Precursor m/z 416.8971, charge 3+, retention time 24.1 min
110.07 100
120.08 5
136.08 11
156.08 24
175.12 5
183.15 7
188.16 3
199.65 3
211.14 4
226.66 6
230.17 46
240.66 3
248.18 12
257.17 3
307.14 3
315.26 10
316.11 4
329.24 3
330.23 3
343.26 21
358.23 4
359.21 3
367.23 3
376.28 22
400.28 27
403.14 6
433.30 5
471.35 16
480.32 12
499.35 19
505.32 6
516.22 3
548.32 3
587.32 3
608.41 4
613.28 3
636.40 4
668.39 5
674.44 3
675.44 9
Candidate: (tmt)-LGVHPLSC(cam)H, 99%
Modifications: a TMT 6/10/11-plex tag on the N-terminus and carbamidomethylation on C8
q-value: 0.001
Protein's organism: Homo sapiens
Specificity: one end was not made by the enzyme
Residues the ladder does not order: none
Fragment ions:
* 110.07 = H immonium
* 230.17 = intact tag
* 400.28 = b2
* 156.08 = y1
* 343.26 = b1
* 499.35 = b3
* 471.35 = a3
* 315.26 = a1
* 183.15 = internal PL-CO
* 403.14 = y3
* 608.41 = a4
* 211.14 = internal PL
* 636.40 = b4
* 316.11 = y2
* 516.22 = y4
* 307.14 = y5^2
* 613.28 = y5
* 367.23 = b5^2

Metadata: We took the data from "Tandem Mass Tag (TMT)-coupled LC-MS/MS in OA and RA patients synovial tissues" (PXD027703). Organism: Homo sapiens. The digesting enzyme was trypsin. Setup: Q Exactive, HCD.